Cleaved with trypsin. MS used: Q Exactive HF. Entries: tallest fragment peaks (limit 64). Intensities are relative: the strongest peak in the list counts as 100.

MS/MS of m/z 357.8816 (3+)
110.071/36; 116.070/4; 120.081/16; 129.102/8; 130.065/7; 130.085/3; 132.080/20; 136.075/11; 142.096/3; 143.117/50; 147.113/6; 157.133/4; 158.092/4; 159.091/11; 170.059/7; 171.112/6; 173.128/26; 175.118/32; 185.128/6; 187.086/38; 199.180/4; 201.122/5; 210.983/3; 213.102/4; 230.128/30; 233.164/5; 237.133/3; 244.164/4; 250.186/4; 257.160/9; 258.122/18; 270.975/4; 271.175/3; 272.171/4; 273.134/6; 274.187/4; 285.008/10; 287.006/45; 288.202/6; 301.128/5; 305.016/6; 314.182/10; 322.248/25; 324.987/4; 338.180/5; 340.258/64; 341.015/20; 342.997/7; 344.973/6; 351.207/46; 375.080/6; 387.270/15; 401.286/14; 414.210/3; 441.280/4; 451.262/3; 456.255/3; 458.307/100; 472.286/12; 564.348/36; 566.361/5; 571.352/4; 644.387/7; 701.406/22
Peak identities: y1 +R at 175.118, y2 +L at 288.202, y3 +L at 401.286, y4 +Y at 564.348, y5 +H at 701.406, y5^2 at 351.207, y7^2 +TV at 451.262, b2 +GL at 171.112, y1-NH3 at 158.092, y2-NH3 at 271.175, a2 at 143.117, a3 at 244.164, int. TVH at 338.180, int. HYL at 414.210, imm H at 110.071, imm Y at 136.075
Proposed sequence: GLTVHYLLR
Estimated confidence: high
Elemental formula: C50H82N14O12; Share of listed intensity explained: 31%; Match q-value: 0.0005; Order taken from the database: G1-L2, T3-V4